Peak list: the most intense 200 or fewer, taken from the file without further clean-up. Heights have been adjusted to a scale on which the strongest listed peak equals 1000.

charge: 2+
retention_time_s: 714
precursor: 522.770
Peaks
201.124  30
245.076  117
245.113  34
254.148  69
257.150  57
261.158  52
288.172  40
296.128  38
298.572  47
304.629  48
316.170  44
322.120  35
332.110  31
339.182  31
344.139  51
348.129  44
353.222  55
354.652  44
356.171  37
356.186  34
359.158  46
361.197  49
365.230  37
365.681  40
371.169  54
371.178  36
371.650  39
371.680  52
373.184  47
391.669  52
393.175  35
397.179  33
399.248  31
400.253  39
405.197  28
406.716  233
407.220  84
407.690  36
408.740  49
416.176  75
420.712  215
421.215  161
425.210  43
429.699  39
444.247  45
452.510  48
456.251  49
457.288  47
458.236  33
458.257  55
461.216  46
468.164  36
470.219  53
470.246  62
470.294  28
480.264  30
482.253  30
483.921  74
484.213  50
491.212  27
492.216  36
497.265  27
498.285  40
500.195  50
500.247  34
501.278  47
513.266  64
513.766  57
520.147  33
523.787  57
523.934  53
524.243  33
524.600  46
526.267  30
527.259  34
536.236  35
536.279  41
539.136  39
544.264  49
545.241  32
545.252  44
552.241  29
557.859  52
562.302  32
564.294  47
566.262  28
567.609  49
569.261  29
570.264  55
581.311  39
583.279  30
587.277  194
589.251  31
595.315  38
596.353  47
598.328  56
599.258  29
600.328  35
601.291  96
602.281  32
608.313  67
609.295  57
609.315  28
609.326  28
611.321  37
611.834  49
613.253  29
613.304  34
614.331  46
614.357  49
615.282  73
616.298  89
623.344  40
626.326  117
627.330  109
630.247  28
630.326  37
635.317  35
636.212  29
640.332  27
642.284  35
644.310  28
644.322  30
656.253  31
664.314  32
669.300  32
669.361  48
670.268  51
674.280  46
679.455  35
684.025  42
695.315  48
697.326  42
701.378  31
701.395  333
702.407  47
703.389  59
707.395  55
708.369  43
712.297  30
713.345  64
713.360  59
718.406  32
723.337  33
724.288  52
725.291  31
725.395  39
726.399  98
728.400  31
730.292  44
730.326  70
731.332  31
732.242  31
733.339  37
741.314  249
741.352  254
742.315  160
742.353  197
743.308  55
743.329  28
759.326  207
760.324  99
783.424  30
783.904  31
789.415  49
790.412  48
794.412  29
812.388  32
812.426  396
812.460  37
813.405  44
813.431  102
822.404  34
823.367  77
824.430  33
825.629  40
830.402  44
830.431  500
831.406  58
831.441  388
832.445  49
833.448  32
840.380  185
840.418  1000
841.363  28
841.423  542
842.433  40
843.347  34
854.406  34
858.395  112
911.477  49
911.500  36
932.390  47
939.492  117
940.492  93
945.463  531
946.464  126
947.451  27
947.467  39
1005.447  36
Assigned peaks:
y5	458.257
y6 +R	614.357
y7 +S	701.395
y8 +E	830.431
y9 +D	945.463
b3 +VDE	344.139
b5 +SR	587.277
b7 +PG	741.352
b7++	371.178
b8 +V	840.418
b8++	420.712
b9 +V	939.492
b9++	470.246
y6-H2O	596.353
y8-H2O	812.426
y8-NH3	813.405
y8-H2O++	406.716
b5-H2O	569.261
b7-H2O	723.337
b8-H2O	822.404
a7	713.360
DE internal	245.076
PGV internal	254.148
DES internal	332.110
ESR internal	373.184
y8-H2O++ isotope	407.220
b8++ isotope	421.215
b7 isotope	742.353
y8-H2O isotope	813.431
y8 isotope	831.441
y8 2nd isotope	832.445
y8 3rd isotope	833.448
b8 isotope	841.423
b8 2nd isotope	842.433
b9 isotope	940.492
y9 isotope	946.464
y9 2nd isotope	947.467
Best match: VDESRPGVVS, probability 99%
Modified residues: none; Cleavages seen: 8 of 9; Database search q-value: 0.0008; Protein match: Late embryogenesis abundant protein At3g53040 (LOC101492177, A0A1S3E2A8); Residues: 276-285; Protein's organism: Cicer arietinum; Stretches of unproven order: P6-G7

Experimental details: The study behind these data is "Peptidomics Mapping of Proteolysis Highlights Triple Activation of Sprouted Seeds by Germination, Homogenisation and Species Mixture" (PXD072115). Instrument used: timsTOF Pro.